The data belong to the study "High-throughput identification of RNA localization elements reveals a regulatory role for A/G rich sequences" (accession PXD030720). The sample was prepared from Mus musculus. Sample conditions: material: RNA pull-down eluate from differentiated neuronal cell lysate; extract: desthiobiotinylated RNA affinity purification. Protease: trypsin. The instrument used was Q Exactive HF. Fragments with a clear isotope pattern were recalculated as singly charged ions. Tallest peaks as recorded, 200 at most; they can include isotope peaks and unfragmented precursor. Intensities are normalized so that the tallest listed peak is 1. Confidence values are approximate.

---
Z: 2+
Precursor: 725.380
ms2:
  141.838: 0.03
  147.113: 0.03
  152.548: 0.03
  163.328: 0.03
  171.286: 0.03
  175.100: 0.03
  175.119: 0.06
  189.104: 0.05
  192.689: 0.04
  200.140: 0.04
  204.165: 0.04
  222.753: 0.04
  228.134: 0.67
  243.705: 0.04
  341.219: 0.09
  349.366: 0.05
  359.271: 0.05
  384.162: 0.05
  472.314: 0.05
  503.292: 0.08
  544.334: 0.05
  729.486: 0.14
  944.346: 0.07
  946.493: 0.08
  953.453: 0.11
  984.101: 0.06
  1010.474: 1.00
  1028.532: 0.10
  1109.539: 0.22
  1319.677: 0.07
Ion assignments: 175.119 is y1 | 503.292 is y4 | 953.453 is y8 | 1010.474 is y9 | 1109.539 is y10 | 228.134 is b2 | 341.219 is b3 | 200.140 is a2
Putative peptide: LNLVGGMFDTVQR
Posterior probability: 99%
Lower-ranked matches: nothing close
Mods: none
Bond coverage: 6 of 12
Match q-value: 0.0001
Precursor neutral mass: 1448.745 Da
Residues whose order the peaks leave open: L1-N2, G6-D9, T10-Q12